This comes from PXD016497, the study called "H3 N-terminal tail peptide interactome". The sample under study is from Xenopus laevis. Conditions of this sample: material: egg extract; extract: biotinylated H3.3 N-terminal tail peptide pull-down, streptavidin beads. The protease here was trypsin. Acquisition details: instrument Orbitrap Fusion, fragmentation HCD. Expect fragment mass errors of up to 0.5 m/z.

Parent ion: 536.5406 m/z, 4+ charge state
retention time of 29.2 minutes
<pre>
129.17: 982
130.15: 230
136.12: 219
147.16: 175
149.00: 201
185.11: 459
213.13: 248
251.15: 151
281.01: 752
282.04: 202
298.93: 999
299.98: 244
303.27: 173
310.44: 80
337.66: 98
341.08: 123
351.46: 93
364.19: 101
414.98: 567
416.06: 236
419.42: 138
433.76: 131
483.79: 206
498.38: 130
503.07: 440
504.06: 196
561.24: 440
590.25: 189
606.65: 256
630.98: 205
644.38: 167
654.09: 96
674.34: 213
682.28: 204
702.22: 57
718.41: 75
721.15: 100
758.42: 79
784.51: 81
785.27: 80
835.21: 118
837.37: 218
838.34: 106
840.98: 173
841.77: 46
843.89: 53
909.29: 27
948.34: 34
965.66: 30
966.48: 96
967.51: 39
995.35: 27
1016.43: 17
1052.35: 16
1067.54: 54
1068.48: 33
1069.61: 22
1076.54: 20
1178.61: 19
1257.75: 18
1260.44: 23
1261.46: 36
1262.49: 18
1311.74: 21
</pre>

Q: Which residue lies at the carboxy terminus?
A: Arginine, R.

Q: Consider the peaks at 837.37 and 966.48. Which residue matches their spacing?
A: Gap of 129.11 observed, consistent with residue mass 129.04 for glutamate (E).

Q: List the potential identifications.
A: {"VILHLKEDQTEYLEEKR": 0.99}

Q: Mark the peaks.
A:
281.01  y4 2+
185.11  a2
561.24  y4
606.65  y14 3+
213.13  b2
136.12  imm(Y)
837.37  y6
674.34  y5
483.79  y7 2+
682.28  y16 3+
303.27  y2
840.98  y13 2+
644.38  y15 3+
419.42  y6 2+
838.34  y6 M+1
337.66  y5 2+
966.48  y7
654.09  b11 2+
784.51  y12 2+
1067.54  y8
967.51  y7 M+1
1068.48  y8 M+1
909.29  y14 2+
1076.54  b9